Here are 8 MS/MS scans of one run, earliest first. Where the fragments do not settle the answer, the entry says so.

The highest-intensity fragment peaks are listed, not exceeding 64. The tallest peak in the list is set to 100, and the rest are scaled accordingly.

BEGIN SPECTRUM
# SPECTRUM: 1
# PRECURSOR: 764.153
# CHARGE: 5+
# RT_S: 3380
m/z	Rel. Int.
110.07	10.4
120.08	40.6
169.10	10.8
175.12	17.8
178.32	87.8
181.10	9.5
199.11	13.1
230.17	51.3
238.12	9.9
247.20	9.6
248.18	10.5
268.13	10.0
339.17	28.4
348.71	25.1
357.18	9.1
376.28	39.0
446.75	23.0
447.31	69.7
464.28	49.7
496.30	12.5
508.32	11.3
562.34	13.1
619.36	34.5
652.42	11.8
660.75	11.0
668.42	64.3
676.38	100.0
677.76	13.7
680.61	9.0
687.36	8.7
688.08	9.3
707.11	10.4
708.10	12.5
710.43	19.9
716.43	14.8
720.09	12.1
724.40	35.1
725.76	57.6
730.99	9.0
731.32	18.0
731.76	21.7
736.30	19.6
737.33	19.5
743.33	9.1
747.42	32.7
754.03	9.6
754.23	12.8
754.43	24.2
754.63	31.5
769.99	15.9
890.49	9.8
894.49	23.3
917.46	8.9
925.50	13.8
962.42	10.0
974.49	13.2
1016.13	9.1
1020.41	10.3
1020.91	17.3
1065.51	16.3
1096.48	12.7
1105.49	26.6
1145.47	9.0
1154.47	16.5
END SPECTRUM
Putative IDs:
- (+229.16)-HRSNS(+79.97)FS(+79.97)DEREFSAPSTPTGTLEFAGGDAK(+229.16) [35%]
- (+229.16)-HRS(+79.97)NS(+79.97)FSDEREFSAPSTPTGTLEFAGGDAK(+229.16) [20%]
- (+229.16)-HRS(+79.97)NSFS(+79.97)DEREFSAPSTPTGTLEFAGGDAK(+229.16) [15%]
- (+229.16)-HRSNSFS(+79.97)DEREFS(+79.97)APSTPTGTLEFAGGDAK(+229.16) [5%]
Identified fragments, taking the likeliest candidate: [(110.07, "imm. H"), (120.08, "imm. F"), (230.17, "intact tag"), (357.18, "APST internal"), (376.28, "y1"), (447.31, "y2"), (562.34, "y3"), (619.36, "y4"), (660.75, "b8++"), (676.38, "y5"), (680.61, "b14+++"), (747.42, "y6"), (894.49, "y7"), (1020.41, "b14++"), (1020.91, "b14++ isotope"), (1154.47, "b17-NH3++")]

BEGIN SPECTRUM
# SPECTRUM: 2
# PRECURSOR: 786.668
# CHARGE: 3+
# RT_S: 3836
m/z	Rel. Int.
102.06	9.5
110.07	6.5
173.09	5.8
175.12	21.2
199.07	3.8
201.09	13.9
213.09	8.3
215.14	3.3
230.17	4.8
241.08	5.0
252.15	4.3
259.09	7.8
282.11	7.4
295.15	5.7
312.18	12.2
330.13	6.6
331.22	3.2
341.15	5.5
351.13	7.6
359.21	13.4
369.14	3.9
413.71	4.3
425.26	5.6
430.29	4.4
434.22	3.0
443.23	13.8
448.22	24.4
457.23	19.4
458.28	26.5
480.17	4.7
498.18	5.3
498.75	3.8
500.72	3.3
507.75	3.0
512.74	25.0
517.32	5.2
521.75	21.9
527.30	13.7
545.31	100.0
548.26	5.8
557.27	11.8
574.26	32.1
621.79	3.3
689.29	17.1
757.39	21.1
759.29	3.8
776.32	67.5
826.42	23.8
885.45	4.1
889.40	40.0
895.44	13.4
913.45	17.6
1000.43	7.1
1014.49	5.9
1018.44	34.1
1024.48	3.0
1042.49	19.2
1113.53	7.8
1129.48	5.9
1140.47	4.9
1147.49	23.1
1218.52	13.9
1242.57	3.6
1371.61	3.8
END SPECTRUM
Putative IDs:
- (+229.16)-EVSPDS(+79.97)SEAEELSDC(+45.99)LHR [90%]
- (+229.16)-EVSPDSS(+79.97)EAEELSDC(+45.99)LHR [10%]
Identified fragments, taking the likeliest candidate: [(102.06, "imm. E"), (110.07, "imm. H"), (173.09, "EA-CO internal"), (175.12, "y1"), (201.09, "EA internal"), (213.09, "PD internal"), (230.17, "intact tag"), (241.08, "EE-H2O internal"), (259.09, "EE internal"), (295.15, "y2-NH3"), (312.18, "y2"), (330.13, "EAE internal"), (331.22, "a1"), (359.21, "b1"), (425.26, "y3"), (430.29, "a2"), (458.28, "b2"), (500.72, "y8-H2O++"), (517.32, "a3"), (527.30, "b3-H2O"), (545.31, "b3"), (574.26, "y4"), (689.29, "y5"), (757.39, "b5"), (759.29, "y6-NH3"), (776.32, "y6"), (826.42, "b6-H3PO4"), (889.40, "y7"), (913.45, "b7-H3PO4"), (1000.43, "y8-H2O"), (1018.44, "y8"), (1042.49, "b8-H3PO4"), (1113.53, "b9-H3PO4"), (1129.48, "y9-H2O"), (1140.47, "b8"), (1147.49, "y9"), (1218.52, "y10"), (1242.57, "b10-H3PO4"), (1371.61, "b11-H3PO4")]

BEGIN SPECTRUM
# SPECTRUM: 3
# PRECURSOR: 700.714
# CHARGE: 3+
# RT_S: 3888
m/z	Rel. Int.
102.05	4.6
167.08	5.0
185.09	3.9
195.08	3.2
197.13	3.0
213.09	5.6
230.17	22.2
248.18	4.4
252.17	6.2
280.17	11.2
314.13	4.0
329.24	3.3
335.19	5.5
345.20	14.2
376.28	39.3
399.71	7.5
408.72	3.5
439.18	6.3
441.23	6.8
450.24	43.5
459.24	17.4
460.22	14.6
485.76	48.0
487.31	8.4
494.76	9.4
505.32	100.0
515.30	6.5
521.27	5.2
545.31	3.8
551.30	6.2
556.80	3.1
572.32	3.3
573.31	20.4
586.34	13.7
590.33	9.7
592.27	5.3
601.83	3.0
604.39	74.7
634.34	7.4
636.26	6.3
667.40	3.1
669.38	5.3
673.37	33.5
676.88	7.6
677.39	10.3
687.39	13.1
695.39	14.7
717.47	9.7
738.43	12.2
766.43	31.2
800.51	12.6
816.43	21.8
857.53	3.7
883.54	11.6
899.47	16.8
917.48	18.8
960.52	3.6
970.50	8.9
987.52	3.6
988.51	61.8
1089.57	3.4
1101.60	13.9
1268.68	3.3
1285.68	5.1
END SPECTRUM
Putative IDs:
- (+229.16)-VGEATETALTT(+79.97)LVEK(+229.16) [95%]
Identified fragments: [(102.05, "imm. E"), (230.17, "intact tag"), (329.24, "b1"), (376.28, "y1"), (441.23, "y5-NH3++"), (487.31, "a3"), (505.32, "y2"), (515.30, "b3"), (586.34, "b4"), (604.39, "y3"), (634.34, "y9-NH3++"), (669.38, "b5-H2O"), (687.39, "b5"), (717.47, "y4"), (800.51, "y5-H3PO4"), (816.43, "b6"), (899.47, "b7-H2O"), (917.48, "b7"), (960.52, "a8"), (970.50, "b8-H2O"), (988.51, "b8"), (1101.60, "b9"), (1285.68, "b11-H3PO4")]

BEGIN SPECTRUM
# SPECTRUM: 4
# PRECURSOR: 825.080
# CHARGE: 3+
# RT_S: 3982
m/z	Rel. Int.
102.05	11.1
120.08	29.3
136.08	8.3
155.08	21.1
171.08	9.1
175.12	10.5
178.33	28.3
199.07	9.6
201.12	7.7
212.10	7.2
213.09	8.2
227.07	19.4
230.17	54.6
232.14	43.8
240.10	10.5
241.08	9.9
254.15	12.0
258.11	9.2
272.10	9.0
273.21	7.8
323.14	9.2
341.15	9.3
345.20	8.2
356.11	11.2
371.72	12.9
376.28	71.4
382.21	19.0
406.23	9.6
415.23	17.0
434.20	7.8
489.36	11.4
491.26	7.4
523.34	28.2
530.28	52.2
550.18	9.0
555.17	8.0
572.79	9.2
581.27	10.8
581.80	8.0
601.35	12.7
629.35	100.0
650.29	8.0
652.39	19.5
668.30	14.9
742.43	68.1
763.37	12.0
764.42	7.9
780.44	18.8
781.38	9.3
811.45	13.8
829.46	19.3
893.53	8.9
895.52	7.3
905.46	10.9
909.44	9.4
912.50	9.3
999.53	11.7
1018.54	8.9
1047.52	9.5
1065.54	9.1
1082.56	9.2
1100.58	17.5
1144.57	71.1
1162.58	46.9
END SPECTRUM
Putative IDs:
- (+229.16)-DGQVISTS(+79.97)TLPGVQISFSDGR [50%]
- (+229.16)-DGQVISTST(+79.97)LPGVQISFSDGR [25%]
- (+229.16)-DGQVIST(+79.97)STLPGVQISFSDGR [20%]
Identified fragments, taking the likeliest candidate: [(120.08, "imm. F"), (155.08, "PG internal"), (175.12, "y1"), (201.12, "IS internal"), (230.17, "intact tag"), (232.14, "y2"), (254.15, "PGV internal"), (345.20, "b1"), (382.21, "PGVQ internal"), (434.20, "y4"), (530.28, "b3"), (572.79, "y11-H2O++"), (581.27, "y5"), (581.80, "y11++"), (601.35, "a4"), (629.35, "b4"), (650.29, "y6-H2O"), (668.30, "y6"), (742.43, "b5"), (763.37, "y7-H2O"), (781.38, "y7"), (811.45, "b6-H2O"), (829.46, "b6"), (909.44, "y8"), (912.50, "b7-H2O"), (999.53, "b8-H3PO4"), (1047.52, "y10-H2O"), (1065.54, "y10"), (1100.58, "b9-H3PO4"), (1144.57, "y11-H2O"), (1162.58, "y11")]

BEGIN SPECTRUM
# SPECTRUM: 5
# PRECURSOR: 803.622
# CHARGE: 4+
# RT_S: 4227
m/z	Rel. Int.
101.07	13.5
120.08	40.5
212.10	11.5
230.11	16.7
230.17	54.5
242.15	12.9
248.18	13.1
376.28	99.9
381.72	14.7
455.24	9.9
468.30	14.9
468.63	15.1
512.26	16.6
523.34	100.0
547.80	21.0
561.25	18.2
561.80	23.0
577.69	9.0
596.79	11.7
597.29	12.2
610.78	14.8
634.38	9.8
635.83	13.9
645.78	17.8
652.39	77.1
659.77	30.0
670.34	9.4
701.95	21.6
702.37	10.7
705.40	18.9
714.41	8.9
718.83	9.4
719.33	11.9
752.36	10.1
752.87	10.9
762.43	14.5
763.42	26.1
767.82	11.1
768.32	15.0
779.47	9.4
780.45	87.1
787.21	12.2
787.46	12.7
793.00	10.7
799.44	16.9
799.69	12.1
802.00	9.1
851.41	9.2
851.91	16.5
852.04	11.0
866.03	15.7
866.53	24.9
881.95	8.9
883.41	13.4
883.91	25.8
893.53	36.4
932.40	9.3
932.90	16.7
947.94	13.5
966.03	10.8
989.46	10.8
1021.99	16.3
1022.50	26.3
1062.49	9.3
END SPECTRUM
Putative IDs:
- (+229.16)-RAGAEGS(+79.97)S(+79.97)NVFSM(+15.99)FDQTQIQEFK(+229.16) [90%]
Identified fragments: [(101.07, "imm. Q"), (120.08, "imm. F"), (212.10, "QT-H2O internal"), (230.11, "QT internal"), (230.17, "intact tag"), (242.15, "QI internal"), (376.28, "y1"), (381.72, "y4-H2O++"), (523.34, "y2"), (561.25, "b9-H3PO4++"), (610.78, "b10-H3PO4++"), (634.38, "y3-H2O"), (652.39, "y3"), (659.77, "b10++"), (714.41, "b5"), (762.43, "y4-H2O"), (763.42, "y4-NH3"), (767.82, "b12-H2O++"), (768.32, "b12-H2O++ isotope"), (780.45, "y4"), (893.53, "y5"), (932.40, "b15-H3PO4++"), (932.90, "b15-H3PO4++ isotope")]

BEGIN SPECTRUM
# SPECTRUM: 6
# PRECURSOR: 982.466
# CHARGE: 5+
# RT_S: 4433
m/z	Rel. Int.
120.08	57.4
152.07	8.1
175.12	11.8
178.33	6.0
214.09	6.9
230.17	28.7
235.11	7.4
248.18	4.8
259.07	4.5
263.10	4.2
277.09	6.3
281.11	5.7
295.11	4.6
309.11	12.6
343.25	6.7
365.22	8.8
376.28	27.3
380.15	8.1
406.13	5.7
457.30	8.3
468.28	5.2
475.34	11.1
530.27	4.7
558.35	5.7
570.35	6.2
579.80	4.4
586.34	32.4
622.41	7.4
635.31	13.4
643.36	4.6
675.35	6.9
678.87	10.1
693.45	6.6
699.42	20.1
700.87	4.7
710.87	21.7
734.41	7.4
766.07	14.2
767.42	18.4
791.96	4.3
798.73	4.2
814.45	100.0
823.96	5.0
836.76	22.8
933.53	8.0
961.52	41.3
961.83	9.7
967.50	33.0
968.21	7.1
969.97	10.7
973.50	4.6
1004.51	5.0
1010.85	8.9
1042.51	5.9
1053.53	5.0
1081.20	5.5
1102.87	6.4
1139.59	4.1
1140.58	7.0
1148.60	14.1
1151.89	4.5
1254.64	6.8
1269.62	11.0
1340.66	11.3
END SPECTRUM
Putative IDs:
- (+229.16)-LNEIDFYEAFMEEPMTIPDK(+229.16)PNS(+79.97)EEEIVSFVEEHRR [90%]
Identified fragments: [(120.08, "imm. F"), (175.12, "y1"), (230.17, "intact tag"), (235.11, "SF internal"), (263.10, "DF internal"), (343.25, "b1"), (457.30, "b2"), (468.28, "y3"), (530.27, "y8++"), (558.35, "a3"), (570.35, "PDK(+229.16) internal"), (579.80, "y9++"), (586.34, "b3"), (699.42, "b4"), (700.87, "y11++"), (798.73, "y17+++"), (814.45, "b5"), (933.53, "a6"), (961.52, "b6"), (969.97, "y16-H3PO4++"), (1042.51, "y8-NH3"), (1148.60, "y17-H3PO4++")]

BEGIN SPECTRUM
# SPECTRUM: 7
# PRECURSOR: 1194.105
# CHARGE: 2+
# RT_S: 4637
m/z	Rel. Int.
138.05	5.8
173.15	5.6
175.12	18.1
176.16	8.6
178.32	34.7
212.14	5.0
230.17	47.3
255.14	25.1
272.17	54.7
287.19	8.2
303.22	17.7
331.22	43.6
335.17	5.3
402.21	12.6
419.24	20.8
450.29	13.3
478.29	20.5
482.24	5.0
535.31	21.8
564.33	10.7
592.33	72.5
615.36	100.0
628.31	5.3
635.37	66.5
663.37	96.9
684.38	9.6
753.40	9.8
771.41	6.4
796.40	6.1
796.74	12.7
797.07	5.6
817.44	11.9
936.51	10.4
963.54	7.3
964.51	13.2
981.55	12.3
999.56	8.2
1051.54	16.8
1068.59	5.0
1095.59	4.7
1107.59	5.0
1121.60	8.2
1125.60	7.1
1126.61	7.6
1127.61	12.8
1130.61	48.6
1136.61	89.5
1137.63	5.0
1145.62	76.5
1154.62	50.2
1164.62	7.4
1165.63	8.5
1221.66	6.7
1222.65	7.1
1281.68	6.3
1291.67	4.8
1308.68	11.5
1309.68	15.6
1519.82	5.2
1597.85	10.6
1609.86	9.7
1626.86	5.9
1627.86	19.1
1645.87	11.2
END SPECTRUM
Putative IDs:
- (+229.16)-TFGGAPGFSLGSPLSS(+79.97)PVFPR [95%]
Identified fragments: [(175.12, "y1"), (230.17, "intact tag"), (255.14, "y2-NH3"), (272.17, "y2"), (303.22, "a1"), (331.22, "b1"), (402.21, "y3-NH3"), (419.24, "y3"), (450.29, "a2"), (478.29, "b2"), (535.31, "b3"), (564.33, "a4"), (592.33, "b4"), (615.36, "y5"), (635.37, "a5"), (663.37, "b5"), (684.38, "y6-H3PO4"), (771.41, "y7-H3PO4"), (817.44, "b7"), (936.51, "a8"), (964.51, "b8"), (981.55, "y9-H3PO4"), (1051.54, "b9"), (1068.59, "y10-H3PO4"), (1125.60, "y11-H3PO4"), (1126.61, "y11-H3PO4 isotope"), (1164.62, "b10"), (1165.63, "b10 isotope"), (1308.68, "b12"), (1309.68, "b12 isotope"), (1626.86, "y16-H3PO4")]

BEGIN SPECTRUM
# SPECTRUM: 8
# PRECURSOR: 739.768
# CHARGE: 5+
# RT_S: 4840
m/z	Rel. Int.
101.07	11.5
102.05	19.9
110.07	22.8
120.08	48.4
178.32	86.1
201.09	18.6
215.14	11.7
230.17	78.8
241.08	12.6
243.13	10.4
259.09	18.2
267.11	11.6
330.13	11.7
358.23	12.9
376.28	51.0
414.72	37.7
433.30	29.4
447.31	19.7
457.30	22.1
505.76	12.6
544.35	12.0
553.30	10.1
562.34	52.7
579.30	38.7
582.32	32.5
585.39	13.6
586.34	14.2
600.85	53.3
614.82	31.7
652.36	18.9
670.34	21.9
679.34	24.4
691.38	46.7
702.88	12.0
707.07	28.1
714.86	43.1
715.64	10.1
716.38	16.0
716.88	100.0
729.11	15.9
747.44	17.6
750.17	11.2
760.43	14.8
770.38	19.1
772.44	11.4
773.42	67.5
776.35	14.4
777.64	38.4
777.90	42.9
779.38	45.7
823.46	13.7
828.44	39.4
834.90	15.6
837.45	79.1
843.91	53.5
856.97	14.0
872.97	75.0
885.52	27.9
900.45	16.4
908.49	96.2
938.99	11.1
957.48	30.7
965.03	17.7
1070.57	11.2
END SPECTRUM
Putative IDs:
- (+229.16)-QIDQEK(+229.16)S(+79.97)ELQASLEEAEASLEHEEGK(+229.16) [60%]
- (+229.16)-QIDQEK(+229.16)SELQAS(+79.97)LEEAEASLEHEEGK(+229.16) [30%]
Identified fragments, taking the likeliest candidate: [(101.07, "imm. Q"), (102.05, "imm. E"), (110.07, "imm. H"), (230.17, "intact tag"), (330.13, "EEA internal"), (358.23, "b1"), (376.28, "y1"), (414.72, "y5++"), (433.30, "y2"), (562.34, "y3"), (579.30, "y8++"), (586.34, "b3"), (600.85, "b6++"), (614.82, "y9++"), (670.34, "y10-H2O++"), (679.34, "y10++"), (691.38, "y4"), (714.86, "y11++"), (770.38, "y12-H2O++"), (779.38, "y12++"), (828.44, "y5"), (834.90, "y13-H2O++"), (843.91, "y13++"), (900.45, "y14++"), (957.48, "y6"), (1070.57, "y7")]

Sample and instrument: Origin (species): Mus musculus. Experimental condition: strain: C57BL/6J; material: quadriceps muscle; extract: TiO2 phosphopeptide enrichment (acetyl-lysine flow-through); sex: male; mixed groups: young, aged, aged + Corylin, pooled reference. For digestion, trypsin was used. The measurements were made on Orbitrap Fusion Lumos.